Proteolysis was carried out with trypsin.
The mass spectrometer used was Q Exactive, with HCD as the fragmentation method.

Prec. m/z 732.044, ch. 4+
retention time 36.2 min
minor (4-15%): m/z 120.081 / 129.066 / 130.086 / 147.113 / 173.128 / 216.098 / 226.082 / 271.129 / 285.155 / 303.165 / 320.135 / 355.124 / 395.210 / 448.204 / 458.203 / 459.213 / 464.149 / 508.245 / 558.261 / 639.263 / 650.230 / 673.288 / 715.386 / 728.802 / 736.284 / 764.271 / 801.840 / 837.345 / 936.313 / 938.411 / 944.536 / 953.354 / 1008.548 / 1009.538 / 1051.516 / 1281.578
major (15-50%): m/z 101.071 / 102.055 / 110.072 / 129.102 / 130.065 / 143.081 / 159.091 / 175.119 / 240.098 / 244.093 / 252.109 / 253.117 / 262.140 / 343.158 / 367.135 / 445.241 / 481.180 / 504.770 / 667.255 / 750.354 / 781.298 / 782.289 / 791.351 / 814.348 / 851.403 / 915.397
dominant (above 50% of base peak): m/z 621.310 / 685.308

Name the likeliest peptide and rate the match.
GGHDNWNNGQNEEQDDSITEPEHM(ox)R
Estimated confidence: 90%
Next best: none in contention

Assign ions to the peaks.
y1 at 175.12, y3 at 459.21, y5 at 685.31, y5++ at 343.16, y6 at 814.35, y7 at 915.40, y7++ at 458.20, y9++ at 558.26, y11++ at 673.29, y13++ at 801.84, b3 at 252.11, b4 at 367.14, b5 at 481.18, b6 at 667.26, b7 at 781.30, y5-CH4SO at 621.31, y6-CH4SO at 750.35, y7-CH4SO at 851.40, y9-CH4SO at 1051.52, y11-CH4SO at 1281.58, y12-NH3++ at 728.80, b5-NH3 at 464.15, b6-NH3 at 650.23, b7-NH3 at 764.27, b14-NH3++ at 782.29, a6 at 639.26, int(NE-CO) at 216.10, int(NE-H2O) at 226.08, int(NE) at 244.09, imm(Q) at 101.07, imm(E) at 102.06, imm(H) at 110.07, imm(W) at 159.09

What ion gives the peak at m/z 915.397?
m/z 915.397 is identified as y7, representing the last 7 residues (TEPEHMR), charge 1+.

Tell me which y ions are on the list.
y1, y3, y5, y6, y7, y9, y11 and y13.